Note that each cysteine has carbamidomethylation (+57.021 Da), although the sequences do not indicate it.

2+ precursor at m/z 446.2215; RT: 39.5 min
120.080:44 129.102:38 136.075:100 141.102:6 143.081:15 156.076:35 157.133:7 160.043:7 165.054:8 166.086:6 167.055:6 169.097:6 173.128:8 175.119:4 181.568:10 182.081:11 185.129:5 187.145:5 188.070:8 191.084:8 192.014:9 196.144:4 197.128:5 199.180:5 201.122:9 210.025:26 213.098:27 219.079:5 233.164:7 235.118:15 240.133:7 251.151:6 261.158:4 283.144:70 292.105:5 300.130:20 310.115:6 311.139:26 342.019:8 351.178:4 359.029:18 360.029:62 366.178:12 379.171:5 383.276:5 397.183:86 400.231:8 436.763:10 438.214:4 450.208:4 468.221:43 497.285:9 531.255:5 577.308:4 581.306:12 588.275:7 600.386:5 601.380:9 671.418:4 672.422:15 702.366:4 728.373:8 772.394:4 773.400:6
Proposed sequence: YFIAPSGH, probability 0.99
Modifications: none; Molecular formula: C43H58N10O11; Calculated mass: 890.4287 Da; Explained intensity: 54%; Bonds covered: 7 of 7; Protein: Septin-7 (SEPTIN7, Q16181); Organism: Homo sapiens; Neutral mass: 890.428 Da; Peptide ends: one end was not made by the enzyme; Order not shown by the fragments: none
Ion assignments:
156.08 y1
213.10 y2
300.13 y3
397.18 y4
468.22 y5
581.31 y6
728.37 y7
311.14 b2
379.17 y4-H2O
450.21 y5-H2O
283.14 a2
141.10 int(AP-CO)
157.13 int(IA-CO)
169.10 int(AP)
185.13 int(IA)
233.16 int(FI-CO)
261.16 int(FI)
120.08 F immonium
136.08 Y immonium

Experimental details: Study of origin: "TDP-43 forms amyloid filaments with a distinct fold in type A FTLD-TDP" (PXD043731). Organism of origin: Homo sapiens. The peptides come from proteins digested with chymotrypsin. Acquired on Orbitrap Eclipse with HCD.